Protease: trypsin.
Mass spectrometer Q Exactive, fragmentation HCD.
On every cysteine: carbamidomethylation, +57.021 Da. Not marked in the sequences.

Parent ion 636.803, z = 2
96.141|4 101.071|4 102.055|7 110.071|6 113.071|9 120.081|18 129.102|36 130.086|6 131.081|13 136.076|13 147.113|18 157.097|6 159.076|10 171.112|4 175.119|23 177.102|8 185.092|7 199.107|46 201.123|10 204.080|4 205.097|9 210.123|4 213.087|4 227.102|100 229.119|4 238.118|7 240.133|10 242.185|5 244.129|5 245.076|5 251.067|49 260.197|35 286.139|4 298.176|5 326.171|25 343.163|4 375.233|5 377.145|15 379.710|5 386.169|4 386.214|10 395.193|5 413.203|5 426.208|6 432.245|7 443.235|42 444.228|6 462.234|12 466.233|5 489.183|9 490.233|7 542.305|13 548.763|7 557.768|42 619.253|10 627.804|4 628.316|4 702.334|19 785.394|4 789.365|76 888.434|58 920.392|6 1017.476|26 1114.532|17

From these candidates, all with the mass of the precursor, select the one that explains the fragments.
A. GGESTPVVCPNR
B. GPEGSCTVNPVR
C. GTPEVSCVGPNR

Choice C (GTPEVSCVGPNR). Tally of matched b and y ions: 2 for A, 1 for B and 11 for C.

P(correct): 99%
Assignments: 102.055 -> immonium E, 129.102 -> int VG-CO, 131.081 -> a2+, 157.097 -> int VG, 159.076 -> b2+, 171.112 -> int TP-CO, 175.119 -> y1+, 199.107 -> int TP, 201.123 -> int EV-CO, 227.102 -> int PE, 229.119 -> int EV, 238.118 -> b3-H2O+, 326.171 -> int PEV, 386.214 -> y3+, 413.203 -> int PEVS, 426.208 -> y4-NH3+, 443.235 -> y4+, 466.233 -> b5-H2O+, 542.305 -> y5+, 548.763 -> y10-H2O++, 557.768 -> y10++, 627.804 -> precursor-H2O++, 702.334 -> y6+, 789.365 -> y7+, 888.434 -> y8+, 1017.476 -> y9+, 1114.532 -> y10+